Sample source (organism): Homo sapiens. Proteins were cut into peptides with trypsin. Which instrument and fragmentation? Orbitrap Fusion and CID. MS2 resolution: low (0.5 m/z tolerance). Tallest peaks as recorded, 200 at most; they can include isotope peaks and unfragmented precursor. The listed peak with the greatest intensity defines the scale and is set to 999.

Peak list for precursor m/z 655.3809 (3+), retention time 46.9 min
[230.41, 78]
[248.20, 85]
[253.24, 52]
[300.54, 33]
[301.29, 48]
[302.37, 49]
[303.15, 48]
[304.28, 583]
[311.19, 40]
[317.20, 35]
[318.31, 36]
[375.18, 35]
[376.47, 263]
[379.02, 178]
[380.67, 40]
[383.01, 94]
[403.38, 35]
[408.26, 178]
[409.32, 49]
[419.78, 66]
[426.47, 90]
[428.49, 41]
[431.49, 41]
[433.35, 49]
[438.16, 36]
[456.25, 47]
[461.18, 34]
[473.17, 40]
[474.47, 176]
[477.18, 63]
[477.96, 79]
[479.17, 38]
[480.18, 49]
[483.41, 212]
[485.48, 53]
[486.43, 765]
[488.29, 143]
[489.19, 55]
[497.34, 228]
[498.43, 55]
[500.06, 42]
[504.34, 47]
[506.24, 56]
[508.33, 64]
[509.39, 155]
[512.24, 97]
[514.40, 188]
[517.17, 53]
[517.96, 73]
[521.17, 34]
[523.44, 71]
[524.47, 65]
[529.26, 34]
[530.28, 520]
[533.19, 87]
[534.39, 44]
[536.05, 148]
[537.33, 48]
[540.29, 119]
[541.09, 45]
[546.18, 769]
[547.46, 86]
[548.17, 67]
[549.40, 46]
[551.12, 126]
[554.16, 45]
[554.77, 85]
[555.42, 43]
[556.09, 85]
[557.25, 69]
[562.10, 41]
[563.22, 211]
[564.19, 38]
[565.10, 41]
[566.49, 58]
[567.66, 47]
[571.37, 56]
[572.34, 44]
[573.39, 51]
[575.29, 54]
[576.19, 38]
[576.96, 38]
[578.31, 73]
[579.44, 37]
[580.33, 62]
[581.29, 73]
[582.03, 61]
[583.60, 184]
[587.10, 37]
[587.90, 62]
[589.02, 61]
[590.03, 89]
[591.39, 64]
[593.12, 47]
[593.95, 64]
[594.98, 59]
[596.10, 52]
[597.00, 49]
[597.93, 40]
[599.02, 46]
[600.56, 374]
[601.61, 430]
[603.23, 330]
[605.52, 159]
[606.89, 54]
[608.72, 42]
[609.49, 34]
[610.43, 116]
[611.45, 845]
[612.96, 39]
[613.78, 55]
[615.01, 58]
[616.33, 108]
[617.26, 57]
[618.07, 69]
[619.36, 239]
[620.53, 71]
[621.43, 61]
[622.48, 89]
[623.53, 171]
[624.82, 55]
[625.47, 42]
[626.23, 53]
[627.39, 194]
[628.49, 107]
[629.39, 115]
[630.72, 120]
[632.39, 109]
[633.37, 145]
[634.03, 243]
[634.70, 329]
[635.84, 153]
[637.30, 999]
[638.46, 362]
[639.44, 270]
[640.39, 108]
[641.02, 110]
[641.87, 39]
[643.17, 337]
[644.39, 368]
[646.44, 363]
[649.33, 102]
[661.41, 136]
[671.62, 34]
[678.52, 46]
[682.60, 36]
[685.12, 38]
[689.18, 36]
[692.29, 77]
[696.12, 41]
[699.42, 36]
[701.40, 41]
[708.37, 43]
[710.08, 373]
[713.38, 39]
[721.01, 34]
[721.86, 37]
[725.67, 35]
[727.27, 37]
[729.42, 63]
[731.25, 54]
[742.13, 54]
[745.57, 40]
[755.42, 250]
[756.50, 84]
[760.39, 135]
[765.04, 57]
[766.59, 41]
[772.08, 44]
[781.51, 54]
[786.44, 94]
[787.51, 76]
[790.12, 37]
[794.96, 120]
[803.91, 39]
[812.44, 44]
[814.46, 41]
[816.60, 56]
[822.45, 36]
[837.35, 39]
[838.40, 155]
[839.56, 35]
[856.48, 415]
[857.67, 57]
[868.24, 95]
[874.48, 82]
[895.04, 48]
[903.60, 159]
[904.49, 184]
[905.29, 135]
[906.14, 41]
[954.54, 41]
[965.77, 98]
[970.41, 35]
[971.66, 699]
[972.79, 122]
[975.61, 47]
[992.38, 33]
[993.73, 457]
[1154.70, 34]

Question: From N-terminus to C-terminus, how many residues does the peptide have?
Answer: 13 residues in total.

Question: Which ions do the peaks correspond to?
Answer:
376.47  y1
661.41  y3
760.39  y4
874.48  y5
971.66  y6
554.77  y7(2+)
605.52  y8(2+)
514.40  b3
627.39  b4
755.42  b5
856.48  b6
993.73  b7
603.23  b9(2+)
710.08  b11(2+)
794.96  b12(2+)
610.43  b4-NH3
486.43  y6(2+) or a3
497.34  b7(2+) or b3-NH3
546.18  b8(2+) or y2
756.50  b5 13C
857.67  b6 13C
972.79  y6 13C

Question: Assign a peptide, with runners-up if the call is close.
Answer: [TMT6plex]-GVQLQTHPNVDK[Acetyl]K[TMT6plex]
Certainty: 99%

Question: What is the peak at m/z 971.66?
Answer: The peak at m/z 971.66 is the ion y6, which here means the last 6 residues (PNVDKK), charge 1+.

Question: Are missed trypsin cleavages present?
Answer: Zero missed sites.

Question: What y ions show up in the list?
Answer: y1, y3, y4, y5, y6, y7 and y8.

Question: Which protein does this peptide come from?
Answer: Coatomer subunit delta (ARCN1, P48444), residues 324 to 336.